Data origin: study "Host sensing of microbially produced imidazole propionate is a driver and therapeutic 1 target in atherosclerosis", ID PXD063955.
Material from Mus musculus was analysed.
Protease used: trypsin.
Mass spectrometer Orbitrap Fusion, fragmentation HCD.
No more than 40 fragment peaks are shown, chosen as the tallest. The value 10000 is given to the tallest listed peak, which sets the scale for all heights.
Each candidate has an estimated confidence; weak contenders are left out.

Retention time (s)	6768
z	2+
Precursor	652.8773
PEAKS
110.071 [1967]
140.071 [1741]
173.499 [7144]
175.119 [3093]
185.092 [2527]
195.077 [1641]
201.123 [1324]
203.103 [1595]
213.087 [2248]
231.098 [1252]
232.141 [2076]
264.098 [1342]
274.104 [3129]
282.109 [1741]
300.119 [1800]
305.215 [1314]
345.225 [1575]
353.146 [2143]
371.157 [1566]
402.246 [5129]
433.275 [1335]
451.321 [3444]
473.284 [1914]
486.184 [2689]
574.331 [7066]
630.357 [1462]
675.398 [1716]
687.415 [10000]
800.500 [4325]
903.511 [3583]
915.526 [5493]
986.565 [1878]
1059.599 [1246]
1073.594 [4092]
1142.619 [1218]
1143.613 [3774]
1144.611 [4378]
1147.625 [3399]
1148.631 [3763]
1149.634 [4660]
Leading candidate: [TMTpro]-QIELDLNR (0.90)
Monoisotopic mass: 1303.7421 Da
Intensity explained: 15%
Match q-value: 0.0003
Source protein: TBC1 domain family member 2A (Tbc1d2, B1AVH7)
Organism: Mus musculus
Observed mass: 1303.740 Da
Residues the ladder does not order: I2-E3, L4-D5, L6-N7
Peak annotations: y1 = 175.119 | whole tag = 305.215 | y3 = 402.246 | b1 = 433.275 | y5 = 630.357 | b3 = 675.398 | b5 = 903.511